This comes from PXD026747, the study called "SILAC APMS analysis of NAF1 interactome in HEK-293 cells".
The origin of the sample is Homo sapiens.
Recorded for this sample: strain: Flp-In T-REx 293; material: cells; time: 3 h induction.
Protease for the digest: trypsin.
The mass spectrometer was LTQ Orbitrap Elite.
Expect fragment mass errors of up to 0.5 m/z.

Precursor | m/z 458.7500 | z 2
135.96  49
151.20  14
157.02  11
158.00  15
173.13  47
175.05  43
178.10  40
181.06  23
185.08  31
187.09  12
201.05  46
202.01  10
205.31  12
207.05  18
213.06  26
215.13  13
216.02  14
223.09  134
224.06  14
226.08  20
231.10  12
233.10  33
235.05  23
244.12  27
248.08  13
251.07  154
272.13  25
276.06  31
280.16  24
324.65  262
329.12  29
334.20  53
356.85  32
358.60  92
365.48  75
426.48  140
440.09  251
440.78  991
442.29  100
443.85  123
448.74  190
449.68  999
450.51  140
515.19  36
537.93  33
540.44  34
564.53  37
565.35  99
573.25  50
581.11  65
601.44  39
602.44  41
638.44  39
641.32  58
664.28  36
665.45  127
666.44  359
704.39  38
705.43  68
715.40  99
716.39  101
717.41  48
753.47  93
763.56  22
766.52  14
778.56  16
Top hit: YSTSVVEK[Label:2H(4)] [firm, 99%]
Explained intensity: 33%; Protein: Rab11 family-interacting protein 5 (RAB11FIP5, Q9BXF6); Protein's organism: Homo sapiens; Observed mass: 915.485 Da
Matched peaks: 280.16 = y2, 565.35 = y5, 666.44 = y6, 753.47 = y7, 251.07 = b2, 233.10 = b2-H2O, 334.20 = b3-H2O, 223.09 = a2, 449.68 = prec-H2O^2